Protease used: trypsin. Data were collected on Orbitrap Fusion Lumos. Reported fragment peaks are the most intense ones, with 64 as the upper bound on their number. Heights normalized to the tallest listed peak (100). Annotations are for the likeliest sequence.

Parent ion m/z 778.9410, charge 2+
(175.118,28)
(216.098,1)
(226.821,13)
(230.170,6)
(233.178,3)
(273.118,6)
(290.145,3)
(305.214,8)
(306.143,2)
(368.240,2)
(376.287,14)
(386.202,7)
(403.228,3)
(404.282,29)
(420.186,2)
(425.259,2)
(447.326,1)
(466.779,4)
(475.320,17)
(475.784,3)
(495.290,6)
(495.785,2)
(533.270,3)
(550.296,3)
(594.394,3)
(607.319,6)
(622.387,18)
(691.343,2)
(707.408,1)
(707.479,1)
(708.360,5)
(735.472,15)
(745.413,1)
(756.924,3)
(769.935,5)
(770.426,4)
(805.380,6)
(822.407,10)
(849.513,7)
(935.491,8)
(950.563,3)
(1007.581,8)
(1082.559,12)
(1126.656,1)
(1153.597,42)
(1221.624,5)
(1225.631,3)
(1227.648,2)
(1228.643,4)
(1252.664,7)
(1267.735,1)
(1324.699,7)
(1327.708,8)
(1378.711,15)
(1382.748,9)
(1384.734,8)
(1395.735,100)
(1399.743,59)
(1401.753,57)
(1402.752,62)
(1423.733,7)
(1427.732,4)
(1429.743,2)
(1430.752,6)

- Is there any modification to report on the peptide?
  Yes, the peptide bears a TMTpro tag on the N-terminus.

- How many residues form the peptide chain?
  11 residues in total.

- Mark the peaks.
  175.118 y1 | 290.145 y2 | 403.228 y3 | 550.296 y4 | 607.319 y5 | 708.360 y6 | 822.407 y7 | 935.491 y8 | 1082.559 y9 | 1153.597 y10 | 404.282 b1 | 475.320 b2 | 622.387 b3 | 735.472 b4 | 849.513 b5 | 950.563 b6 | 1007.581 b7 | 1267.735 b9 | 1382.748 b10 | 273.118 y2-NH3 | 386.202 y3-NH3 | 533.270 y4-NH3 | 691.343 y6-NH3 | 805.380 y7-NH3 | 376.287 a1 | 447.326 a2 | 594.394 a3 | 707.479 a4 | 769.935 precursor-H2O^2+ | 770.426 precursor-NH3^2+ | 216.098 int NT | 306.143 int TGF | 420.186 int NTGF | 305.214 intact tag

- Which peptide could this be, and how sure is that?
  [TMTpro]-VAFINTGFLDR
Match probability: 99%
Alternative assignments: nothing close

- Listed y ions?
  y1, y2, y3, y4, y5, y6, y7, y8, y9 and y10.

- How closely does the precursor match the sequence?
  Calc. m/z 778.9414, error -0.6 ppm.